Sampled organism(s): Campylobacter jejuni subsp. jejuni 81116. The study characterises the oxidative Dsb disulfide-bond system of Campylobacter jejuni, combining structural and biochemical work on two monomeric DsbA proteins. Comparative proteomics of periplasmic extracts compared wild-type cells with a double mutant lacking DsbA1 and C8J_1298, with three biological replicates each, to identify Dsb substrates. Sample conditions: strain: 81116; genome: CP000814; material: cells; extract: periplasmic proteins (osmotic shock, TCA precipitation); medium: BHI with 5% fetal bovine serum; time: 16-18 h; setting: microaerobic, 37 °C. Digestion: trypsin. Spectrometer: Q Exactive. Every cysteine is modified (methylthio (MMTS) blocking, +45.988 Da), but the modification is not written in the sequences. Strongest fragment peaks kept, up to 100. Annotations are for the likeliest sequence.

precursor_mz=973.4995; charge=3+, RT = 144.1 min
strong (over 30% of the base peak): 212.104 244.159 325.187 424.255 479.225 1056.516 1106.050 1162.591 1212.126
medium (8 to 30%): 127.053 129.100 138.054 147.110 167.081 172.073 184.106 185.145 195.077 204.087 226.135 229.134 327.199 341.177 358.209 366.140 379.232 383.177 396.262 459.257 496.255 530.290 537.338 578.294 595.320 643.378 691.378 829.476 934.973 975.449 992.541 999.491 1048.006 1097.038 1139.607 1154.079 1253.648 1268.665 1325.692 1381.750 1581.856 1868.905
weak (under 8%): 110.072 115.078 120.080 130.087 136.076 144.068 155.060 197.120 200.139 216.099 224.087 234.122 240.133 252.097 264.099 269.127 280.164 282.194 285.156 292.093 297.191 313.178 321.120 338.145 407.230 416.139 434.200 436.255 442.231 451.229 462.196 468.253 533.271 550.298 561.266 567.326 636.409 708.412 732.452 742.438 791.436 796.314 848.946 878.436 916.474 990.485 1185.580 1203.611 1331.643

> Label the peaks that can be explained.
y(1) +K (147.110); y(3) +NP (358.209); y(4) +T (459.257); y(5) +A (530.290); y(6) +I (643.378); y(7) +V (742.438); y(8) +S (829.476); y(9) +Y (992.541); y(10) +F (1139.607); y(11) +N (1253.648); y(12) +K (1381.750); y(12)++ (691.378); y(14) +SL (1581.856); y(14)++ (791.436); y(15)++ +D (848.946); y(17)++ +GD (934.973); y(18)++ +E (999.491); y(19)++ +N (1056.516); y(20)++ +V (1106.050); y(21)++ +I (1162.591); y(22)++ +V (1212.126); y(23)++ +L (1268.665); y(24)++ +N (1325.692); y(25)+++ +P (916.474); b(2) +GN (172.073); b(3) +P (269.127); b(5) +NL (496.255); b(6) +V (595.320); b(7) +I (708.412); y(1)-NH3 (130.087); y(3)-NH3 (341.177); y(4)-NH3 (442.231); y(18)-H2O++ (990.485); y(19)-NH3++ (1048.006); y(20)-H2O++ (1097.038); y(21)-NH3++ (1154.079); y(22)-NH3++ (1203.611); b(3)-NH3 (252.097); b(4)-NH3 (366.140); b(5)-NH3 (479.225); b(6)-NH3 (578.294); a(5) (468.253); a(6) (567.326); int(NP) (212.104); int(TN) (216.099); int(PNL) (325.187); int(NEGD) (416.139); int(PNLV) (424.255); int(PNLVI) (537.338); int(PNLVIV) (636.409); immonium F (120.080); immonium Y (136.076)

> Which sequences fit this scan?
GNPNLVIVNEGDDSLKNFYSVIATNPK
Probability correct: 99%